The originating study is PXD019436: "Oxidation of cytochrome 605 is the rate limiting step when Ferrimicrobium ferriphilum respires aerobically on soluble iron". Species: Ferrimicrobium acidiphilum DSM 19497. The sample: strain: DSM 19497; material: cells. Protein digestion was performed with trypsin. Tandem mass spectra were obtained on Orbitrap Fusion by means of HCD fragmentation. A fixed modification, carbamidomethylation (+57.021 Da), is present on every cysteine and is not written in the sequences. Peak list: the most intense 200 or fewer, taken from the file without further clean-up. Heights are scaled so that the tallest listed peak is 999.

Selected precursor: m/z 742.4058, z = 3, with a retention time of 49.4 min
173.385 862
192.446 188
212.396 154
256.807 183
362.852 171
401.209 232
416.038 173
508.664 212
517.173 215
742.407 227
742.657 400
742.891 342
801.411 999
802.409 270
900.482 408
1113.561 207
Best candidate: NTVGDLLVTAEIVVPETLDAR
Certainty: 60%
Close rivals: anything else (40%)
Ion assignments:
401.209,y7 2+
742.407,parent 3+
801.411,y7
802.409,y7 iso1
900.482,y8
1113.561,b11